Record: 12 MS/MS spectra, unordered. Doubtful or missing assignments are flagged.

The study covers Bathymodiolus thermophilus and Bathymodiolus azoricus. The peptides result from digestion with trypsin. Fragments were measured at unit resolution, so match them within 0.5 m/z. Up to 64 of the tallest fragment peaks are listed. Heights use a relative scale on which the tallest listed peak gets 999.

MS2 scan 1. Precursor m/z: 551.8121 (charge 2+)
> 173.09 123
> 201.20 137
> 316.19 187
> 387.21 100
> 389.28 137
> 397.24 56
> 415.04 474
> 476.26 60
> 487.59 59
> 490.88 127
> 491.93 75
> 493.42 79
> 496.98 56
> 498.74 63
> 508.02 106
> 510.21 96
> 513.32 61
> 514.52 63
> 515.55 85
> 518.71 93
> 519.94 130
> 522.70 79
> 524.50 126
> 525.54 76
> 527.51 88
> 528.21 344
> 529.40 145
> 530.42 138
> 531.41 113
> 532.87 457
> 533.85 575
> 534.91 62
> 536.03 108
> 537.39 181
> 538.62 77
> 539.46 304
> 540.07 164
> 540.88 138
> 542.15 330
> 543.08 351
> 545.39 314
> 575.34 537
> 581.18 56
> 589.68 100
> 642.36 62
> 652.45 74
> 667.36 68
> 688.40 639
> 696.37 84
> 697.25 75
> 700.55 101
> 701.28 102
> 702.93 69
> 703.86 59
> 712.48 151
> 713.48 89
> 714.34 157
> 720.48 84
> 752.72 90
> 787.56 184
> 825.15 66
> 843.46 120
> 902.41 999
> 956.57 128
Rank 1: SLDVIWELK
Probability: 0.99
Calculated mass: 1101.6070 Da; Backbone bonds with an ion: 7 of 8; Measured neutral mass: 1101.610 Da
Peak annotations:
173.09: a2
201.20: b2
316.19: b3
389.28: y3
397.24: b4-H2O
415.04: b4
510.21: b5-H2O
528.21: b5
529.40: b5 M+1
543.08: parent-H2O^2
575.34: y4
688.40: y5
696.37: b6-H2O
714.34: b6
787.56: y6
843.46: b7
902.41: y7
956.57: b8

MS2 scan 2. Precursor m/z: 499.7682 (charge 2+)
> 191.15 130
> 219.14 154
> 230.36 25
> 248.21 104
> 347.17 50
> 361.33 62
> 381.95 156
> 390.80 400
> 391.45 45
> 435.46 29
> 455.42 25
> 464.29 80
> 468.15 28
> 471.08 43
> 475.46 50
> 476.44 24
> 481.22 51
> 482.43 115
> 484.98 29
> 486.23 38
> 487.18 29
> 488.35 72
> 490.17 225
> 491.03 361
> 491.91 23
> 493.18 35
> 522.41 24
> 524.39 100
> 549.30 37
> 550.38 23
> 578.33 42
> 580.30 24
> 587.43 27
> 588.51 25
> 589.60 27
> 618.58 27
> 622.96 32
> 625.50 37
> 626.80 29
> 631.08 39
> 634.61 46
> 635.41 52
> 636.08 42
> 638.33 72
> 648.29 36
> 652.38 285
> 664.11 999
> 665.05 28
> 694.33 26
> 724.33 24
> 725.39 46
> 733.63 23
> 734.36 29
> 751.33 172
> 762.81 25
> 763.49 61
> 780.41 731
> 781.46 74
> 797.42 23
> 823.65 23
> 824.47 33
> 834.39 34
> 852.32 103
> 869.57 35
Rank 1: AFQQYITK
Probability: 0.99
Calculated mass: 997.5233 Da; Backbone bonds with an ion: 6 of 7; Measured neutral mass: 997.522 Da
Peak annotations:
191.15: a2
219.14: b2
248.21: y2
347.17: b3
361.33: y3
381.95: y6-H2O^2
390.80: y6^2
491.03: parent-H2O^2
524.39: y4
635.41: y5-NH3
638.33: b5
652.38: y5
734.36: b6-NH3
751.33: b6
780.41: y6
781.46: y6 M+1
824.47: a7
834.39: b7-H2O
852.32: b7

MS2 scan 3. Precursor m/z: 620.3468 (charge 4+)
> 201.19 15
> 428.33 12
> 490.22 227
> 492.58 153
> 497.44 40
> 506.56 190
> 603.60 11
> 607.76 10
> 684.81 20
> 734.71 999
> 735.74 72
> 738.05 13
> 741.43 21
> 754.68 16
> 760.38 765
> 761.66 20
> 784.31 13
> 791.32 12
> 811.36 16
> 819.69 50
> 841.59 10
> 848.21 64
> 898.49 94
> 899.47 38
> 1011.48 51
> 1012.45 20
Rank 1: SLGGIKDLGGIPDVVFVIDIGHEK
Probability: 0.90
Calculated mass: 2477.3530 Da; Backbone bonds with an ion: 6 of 23; Measured neutral mass: 2477.358 Da
Peak annotations:
490.22: y13^3
506.56: b11^2
734.71: y13^2
741.43: y21^3
760.38: y22^3
819.69: y15^2
848.21: y16^2
898.49: b10
899.47: b10 M+1
1011.48: b11
1012.45: b11 M+1

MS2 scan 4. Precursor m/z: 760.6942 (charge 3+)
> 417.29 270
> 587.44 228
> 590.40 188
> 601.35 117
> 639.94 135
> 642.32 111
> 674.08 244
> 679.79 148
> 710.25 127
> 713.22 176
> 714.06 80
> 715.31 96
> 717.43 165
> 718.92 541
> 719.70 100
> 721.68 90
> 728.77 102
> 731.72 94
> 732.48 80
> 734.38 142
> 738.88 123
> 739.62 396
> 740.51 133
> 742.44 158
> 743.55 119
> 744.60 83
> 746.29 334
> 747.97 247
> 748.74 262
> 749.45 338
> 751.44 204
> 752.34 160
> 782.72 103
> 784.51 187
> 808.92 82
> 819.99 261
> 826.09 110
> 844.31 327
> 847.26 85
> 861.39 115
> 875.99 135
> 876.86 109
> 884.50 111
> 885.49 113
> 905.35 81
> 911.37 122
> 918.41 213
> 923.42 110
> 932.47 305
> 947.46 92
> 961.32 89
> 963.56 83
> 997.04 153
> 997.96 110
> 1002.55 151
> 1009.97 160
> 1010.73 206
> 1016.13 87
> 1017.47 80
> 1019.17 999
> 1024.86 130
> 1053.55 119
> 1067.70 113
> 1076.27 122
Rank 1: GWPSTLAMGTVTDNDFGLNQR
Probability: 0.99
Calculated mass: 2279.0641 Da; Backbone bonds with an ion: 12 of 20; Measured neutral mass: 2279.061 Da
Peak annotations:
417.29: y3
587.44: y5
590.40: y10^2
639.94: y11^2
642.32: b6
717.43: y6-NH3
718.92: y13^2
734.38: y6
784.51: y14^2
819.99: y15^2
875.99: b17^2
932.47: b18^2
963.56: y8
1002.55: b10
1019.17: y19^2
1053.55: b20^2

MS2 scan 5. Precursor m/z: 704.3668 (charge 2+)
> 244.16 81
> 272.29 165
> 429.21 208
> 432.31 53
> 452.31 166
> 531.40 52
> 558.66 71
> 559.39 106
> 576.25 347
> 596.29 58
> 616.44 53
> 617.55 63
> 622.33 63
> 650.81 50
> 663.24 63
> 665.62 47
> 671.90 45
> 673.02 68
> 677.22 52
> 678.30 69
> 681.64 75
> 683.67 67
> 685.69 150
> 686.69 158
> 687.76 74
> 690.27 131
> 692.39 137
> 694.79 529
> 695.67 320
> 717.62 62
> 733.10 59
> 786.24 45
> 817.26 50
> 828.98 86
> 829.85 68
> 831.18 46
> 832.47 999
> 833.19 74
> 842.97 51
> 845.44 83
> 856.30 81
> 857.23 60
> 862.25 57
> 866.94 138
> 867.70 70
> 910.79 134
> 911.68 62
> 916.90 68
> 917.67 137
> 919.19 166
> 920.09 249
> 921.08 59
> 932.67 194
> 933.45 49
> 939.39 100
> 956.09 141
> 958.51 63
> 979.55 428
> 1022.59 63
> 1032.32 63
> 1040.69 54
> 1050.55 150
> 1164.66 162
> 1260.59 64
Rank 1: NENAFPIAVSAFK
Probability: 0.99
Calculated mass: 1406.7194 Da; Backbone bonds with an ion: 6 of 12; Measured neutral mass: 1406.719 Da
Peak annotations:
244.16: b2
429.21: b4
452.31: y4
576.25: b5
622.33: y6
786.24: b7
832.47: y8
939.39: b9-NH3
979.55: y9
1050.55: y10
1164.66: y11

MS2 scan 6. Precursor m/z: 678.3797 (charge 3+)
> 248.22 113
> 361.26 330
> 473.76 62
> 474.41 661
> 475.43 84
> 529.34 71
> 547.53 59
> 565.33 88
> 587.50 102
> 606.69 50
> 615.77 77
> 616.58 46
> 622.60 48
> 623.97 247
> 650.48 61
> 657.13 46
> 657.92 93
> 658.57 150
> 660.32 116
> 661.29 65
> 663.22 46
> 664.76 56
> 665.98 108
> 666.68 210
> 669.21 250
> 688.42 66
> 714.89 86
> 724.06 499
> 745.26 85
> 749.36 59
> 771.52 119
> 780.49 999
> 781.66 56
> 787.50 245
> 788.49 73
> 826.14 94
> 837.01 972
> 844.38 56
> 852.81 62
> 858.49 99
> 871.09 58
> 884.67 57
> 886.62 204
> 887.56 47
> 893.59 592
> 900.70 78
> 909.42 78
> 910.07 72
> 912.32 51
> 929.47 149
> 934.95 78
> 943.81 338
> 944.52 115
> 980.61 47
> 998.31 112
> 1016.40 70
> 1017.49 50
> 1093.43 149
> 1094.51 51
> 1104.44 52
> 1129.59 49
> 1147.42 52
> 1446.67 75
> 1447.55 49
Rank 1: TNLSLSEIASMVEALIITK
Probability: 0.99
Calculated mass: 2032.1126 Da; Backbone bonds with an ion: 11 of 18; Measured neutral mass: 2032.117 Da
Peak annotations:
248.22: y2
361.26: y3
474.41: y4
475.43: y4 M+1
529.34: b5
565.33: b11-H2O^2
587.50: y5
623.97: b12^2
658.57: y6
688.42: b13^2
714.89: b14-H2O^2
724.06: b14^2
771.52: b15-H2O^2
780.49: b15^2
787.50: y7
788.49: y7 M+1
837.01: b16^2
858.49: b8
884.67: b17-H2O^2
886.62: y8
887.56: y8 M+1
893.59: b17^2
900.70: y17-H2O^2
929.47: b9
943.81: b18^2
1129.59: b11-H2O
1446.67: b14
1447.55: b14 M+1

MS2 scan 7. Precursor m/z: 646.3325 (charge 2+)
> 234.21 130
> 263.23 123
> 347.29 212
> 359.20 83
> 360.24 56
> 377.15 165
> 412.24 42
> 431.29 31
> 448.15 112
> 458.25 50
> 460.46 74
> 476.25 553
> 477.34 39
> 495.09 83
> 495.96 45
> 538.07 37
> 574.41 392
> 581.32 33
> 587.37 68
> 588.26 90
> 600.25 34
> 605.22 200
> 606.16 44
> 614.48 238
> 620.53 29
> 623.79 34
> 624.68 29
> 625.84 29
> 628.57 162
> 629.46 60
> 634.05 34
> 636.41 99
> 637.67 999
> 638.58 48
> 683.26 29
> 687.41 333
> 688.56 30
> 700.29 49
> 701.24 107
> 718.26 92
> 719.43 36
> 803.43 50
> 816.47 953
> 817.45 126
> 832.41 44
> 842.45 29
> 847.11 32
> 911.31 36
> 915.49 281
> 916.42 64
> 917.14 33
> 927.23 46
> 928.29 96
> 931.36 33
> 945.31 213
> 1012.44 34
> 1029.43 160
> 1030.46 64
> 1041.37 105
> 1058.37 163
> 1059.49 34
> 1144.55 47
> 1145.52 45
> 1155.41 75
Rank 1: M[Oxidation]DNVEINIISK
Probability: 0.99
Calculated mass: 1290.6490 Da; Backbone bonds with an ion: 9 of 10; Measured neutral mass: 1290.650 Da
Peak annotations:
234.21: y2
263.23: b2
347.29: y3
359.20: b3-H2O
377.15: b3
448.15: a4
460.46: y4
476.25: b4
477.34: b4 M+1
574.41: y5
588.26: b5-NH3
605.22: b5
606.16: b5 M+1
637.67: parent-H2O^2
687.41: y6
688.56: y6 M+1
700.29: b6-H2O
701.24: b6-NH3
718.26: b6
719.43: b6 M+1
816.47: y7
817.45: y7 M+1
832.41: b7
915.49: y8
916.42: y8 M+1
928.29: b8-NH3
945.31: b8
1029.43: y9
1030.46: y9 M+1
1041.37: b9-NH3
1058.37: b9
1059.49: b9 M+1
1144.55: y10

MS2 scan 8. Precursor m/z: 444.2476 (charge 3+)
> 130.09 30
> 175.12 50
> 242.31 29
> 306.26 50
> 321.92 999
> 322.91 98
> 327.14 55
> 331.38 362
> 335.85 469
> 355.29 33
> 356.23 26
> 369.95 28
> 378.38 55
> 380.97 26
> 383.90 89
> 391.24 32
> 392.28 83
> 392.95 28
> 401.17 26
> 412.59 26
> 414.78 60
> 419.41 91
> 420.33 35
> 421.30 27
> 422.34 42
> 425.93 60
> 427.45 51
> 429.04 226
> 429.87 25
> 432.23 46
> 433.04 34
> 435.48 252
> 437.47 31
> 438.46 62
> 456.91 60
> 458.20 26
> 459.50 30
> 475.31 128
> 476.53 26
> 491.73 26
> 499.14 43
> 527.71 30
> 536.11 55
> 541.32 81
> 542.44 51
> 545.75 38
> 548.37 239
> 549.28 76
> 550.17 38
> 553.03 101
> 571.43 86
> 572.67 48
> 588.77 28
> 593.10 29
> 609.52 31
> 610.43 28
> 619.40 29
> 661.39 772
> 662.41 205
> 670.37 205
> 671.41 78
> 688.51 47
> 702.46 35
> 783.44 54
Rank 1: LKGQGWLELMR
Probability: 0.99
Calculated mass: 1329.7227 Da; Backbone bonds with an ion: 7 of 10; Measured neutral mass: 1329.721 Da
Peak annotations:
175.12: y1
242.31: b2
306.26: y2
331.38: y5^2
335.85: b6^2
392.28: b7^2
419.41: y3
420.33: y3 M+1
427.45: b4
548.37: y4
549.28: y4 M+1
661.39: y5
662.41: y5 M+1
670.37: b6
671.41: b6 M+1
783.44: b7

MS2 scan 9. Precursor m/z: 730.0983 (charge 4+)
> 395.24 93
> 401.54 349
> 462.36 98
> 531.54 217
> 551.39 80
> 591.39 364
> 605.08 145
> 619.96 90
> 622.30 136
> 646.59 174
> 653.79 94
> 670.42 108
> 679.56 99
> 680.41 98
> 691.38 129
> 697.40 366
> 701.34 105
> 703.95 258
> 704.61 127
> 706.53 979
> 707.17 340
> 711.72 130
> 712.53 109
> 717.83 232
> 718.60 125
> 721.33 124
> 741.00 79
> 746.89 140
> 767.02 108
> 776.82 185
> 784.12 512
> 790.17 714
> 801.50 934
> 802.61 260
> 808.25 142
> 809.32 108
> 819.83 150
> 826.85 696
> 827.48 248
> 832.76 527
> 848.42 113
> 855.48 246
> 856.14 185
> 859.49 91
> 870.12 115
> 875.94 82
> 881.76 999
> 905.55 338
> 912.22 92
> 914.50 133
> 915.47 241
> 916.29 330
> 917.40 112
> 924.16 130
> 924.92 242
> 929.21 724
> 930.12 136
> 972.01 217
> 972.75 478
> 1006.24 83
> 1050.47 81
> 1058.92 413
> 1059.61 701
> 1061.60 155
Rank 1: FGAFQEETGQGPHWHFPYPIESLSR
Probability: 0.99
Calculated mass: 2916.3620 Da; Backbone bonds with an ion: 11 of 24; Measured neutral mass: 2916.364 Da
Peak annotations:
401.54: y7^2
462.36: y4
531.54: y9^2
551.39: b5
591.39: y5
605.08: y10^2
704.61: y6
706.53: b18^3
790.17: y20^3
801.50: y7
802.61: y7 M+1
832.76: y21^3
855.48: b15^2
881.76: y22^3
905.55: y23^3
912.22: y15^2
929.21: b16^2
1058.92: b18^2
1061.60: y9

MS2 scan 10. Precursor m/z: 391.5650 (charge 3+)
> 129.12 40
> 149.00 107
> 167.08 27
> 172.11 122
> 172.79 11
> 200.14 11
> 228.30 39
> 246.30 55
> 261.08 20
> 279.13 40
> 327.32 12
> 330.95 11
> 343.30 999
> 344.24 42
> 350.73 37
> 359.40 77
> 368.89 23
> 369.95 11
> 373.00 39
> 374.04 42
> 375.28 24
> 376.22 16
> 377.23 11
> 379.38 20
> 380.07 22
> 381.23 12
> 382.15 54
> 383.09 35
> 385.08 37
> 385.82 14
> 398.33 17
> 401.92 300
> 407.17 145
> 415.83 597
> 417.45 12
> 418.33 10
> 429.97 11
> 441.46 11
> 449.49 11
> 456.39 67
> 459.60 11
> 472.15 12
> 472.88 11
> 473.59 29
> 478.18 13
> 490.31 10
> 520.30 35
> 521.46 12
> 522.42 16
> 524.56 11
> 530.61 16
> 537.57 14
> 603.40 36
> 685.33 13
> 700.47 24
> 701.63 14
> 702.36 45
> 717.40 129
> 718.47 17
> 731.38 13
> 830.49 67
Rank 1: VKLDFNIPAR
Probability: 0.98
Calculated mass: 1171.6713 Da; Backbone bonds with an ion: 4 of 9; Measured neutral mass: 1171.673 Da
Peak annotations:
172.11: y3^2
246.30: y2
343.30: y3
407.17: b7-H2O^2 or b7-NH3^2
415.83: b7^2
473.59: y8^2
603.40: b5
717.40: y6 or b6
830.49: b7

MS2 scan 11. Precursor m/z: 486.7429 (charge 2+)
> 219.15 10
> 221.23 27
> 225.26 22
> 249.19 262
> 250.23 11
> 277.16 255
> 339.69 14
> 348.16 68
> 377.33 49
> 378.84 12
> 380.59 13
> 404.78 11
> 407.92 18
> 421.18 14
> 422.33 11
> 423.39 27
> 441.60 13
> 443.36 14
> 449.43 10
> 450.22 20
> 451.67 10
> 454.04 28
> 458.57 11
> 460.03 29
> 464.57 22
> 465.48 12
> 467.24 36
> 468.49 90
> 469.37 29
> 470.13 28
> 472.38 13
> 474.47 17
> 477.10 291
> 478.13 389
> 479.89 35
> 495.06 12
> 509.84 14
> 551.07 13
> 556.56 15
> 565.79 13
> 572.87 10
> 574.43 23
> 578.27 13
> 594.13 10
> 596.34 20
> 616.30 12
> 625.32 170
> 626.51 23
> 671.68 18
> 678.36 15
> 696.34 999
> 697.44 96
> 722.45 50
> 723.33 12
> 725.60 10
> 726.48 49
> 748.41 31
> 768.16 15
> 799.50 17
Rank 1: YIAFTSDR
Probability: 0.90
Calculated mass: 971.4712 Da; Backbone bonds with an ion: 3 of 7; Measured neutral mass: 971.471 Da
Peak annotations:
249.19: a2
277.16: b2
348.16: b3
377.33: y3
467.24: a4
625.32: y5
626.51: y5 M+1
696.34: y6
697.44: y6 M+1

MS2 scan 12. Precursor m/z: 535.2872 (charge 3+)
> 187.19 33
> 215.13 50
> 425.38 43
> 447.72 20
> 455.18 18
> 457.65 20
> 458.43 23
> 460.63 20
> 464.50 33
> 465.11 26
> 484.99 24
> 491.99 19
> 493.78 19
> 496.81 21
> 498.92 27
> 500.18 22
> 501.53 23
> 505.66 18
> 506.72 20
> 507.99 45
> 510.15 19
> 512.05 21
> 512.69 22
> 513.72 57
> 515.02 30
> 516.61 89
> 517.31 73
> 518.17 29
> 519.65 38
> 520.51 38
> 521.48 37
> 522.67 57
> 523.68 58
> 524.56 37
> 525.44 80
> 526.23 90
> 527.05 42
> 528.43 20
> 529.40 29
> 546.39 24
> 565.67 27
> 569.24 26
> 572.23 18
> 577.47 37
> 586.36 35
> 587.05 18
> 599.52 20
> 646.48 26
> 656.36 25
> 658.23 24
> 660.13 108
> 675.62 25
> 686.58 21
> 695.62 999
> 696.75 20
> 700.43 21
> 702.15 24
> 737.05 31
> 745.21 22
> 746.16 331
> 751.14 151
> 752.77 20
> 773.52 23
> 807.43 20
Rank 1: none found
Measured neutral mass: 1602.840 Da